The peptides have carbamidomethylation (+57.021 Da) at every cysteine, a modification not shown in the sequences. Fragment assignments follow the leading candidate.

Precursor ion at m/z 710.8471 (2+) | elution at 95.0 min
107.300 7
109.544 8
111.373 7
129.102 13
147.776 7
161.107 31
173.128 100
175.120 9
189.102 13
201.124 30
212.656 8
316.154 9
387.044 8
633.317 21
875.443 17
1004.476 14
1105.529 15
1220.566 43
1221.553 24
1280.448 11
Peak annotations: 173.128 (a2), 1220.566 (y10), 201.124 (b2), 633.317 (y5), 875.443 (y7), 1105.529 (y9), 1004.476 (y8), 316.154 (b3), 175.120 (y1)
Match: TVDTEELTVEER
Match probability: 0.99
Theoretical neutral mass: 1419.6729 Da
Error: +4.7 ppm
Intensity explained: 65%
Bond coverage: 6 of 11
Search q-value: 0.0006

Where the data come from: The sample originates from Physcomitrium patens. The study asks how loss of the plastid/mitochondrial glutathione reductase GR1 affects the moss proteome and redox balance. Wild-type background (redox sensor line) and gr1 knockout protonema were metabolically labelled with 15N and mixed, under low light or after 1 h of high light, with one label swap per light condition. Sample conditions: material: protonema; treatment: low light; mixed genotypes: wild type background (plastid roGFP2 sensor line) and gr1 knockout. The proteins had been digested by trypsin. Which instrument and fragmentation? Q Exactive and HCD.